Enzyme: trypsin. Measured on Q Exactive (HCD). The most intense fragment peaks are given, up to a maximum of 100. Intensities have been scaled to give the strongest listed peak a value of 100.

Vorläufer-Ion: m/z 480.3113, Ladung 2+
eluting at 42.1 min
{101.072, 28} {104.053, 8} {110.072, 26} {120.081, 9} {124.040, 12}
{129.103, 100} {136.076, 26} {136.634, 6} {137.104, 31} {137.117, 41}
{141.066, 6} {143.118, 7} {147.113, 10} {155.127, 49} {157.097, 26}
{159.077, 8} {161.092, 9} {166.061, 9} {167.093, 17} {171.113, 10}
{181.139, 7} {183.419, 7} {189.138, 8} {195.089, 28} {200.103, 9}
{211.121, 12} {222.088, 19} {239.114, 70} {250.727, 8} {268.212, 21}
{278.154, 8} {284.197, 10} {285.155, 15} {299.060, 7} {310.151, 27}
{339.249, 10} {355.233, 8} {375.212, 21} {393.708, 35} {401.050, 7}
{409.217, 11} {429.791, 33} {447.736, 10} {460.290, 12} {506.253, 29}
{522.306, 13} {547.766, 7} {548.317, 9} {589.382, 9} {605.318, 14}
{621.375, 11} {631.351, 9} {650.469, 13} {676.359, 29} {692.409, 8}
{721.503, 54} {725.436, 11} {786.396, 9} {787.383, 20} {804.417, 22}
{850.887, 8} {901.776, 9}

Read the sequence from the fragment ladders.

Precursor m/z = 480.3113, charge = 2+, neutral mass = 958.608 Da.

y ladder, read from the C-terminal end, beginning with water plus a proton (19.018):
y1 155.127: +136.109 = K(+8.01)
y2 268.212: +113.085 = L/I
y3 339.249: +71.037 = A
y(n) 650.469: +311.220 = a gap of unknown composition
y(n) 721.503: +71.034 = A
Between the last y ion and the whole peptide (MH+): 238.11 = perhaps H + T (order unknown)

From the N-terminus, the b series, with one proton (1.007) as its origin:
b2 239.114: +238.107 = perhaps H + T (order unknown)
b3 310.151: +71.037 = A
b4 409.217: +99.066 = V
b5 522.306: +113.089 = L/I
b6 621.375: +99.069 = V
b7 692.409: +71.034 = A
From the last b ion to the whole peptide (MH+ - H2O): 249.20 = a gap of unknown composition

These singly charged ions give only part of the sequence: {238.107}AVLVALK[+8.0142]. Leu and Ile weigh the same, so both are written L.

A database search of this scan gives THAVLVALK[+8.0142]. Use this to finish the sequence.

- TH: calculated 238.107, observed 238.107
The peptide's calculated mass is 958.606 Da.

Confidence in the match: 99%
Peak identities: b2 (239.114); y7 (721.503); y1 (155.127); y1-H2O (137.117); y8++ (429.791); b3 (310.151); Imm-H (110.072); y2 (268.212); b5 (522.306); y6 (650.469); a2 (211.121); b4 (409.217); b6 (621.375); y3 (339.249); int. AVL (284.197); b7 (692.409)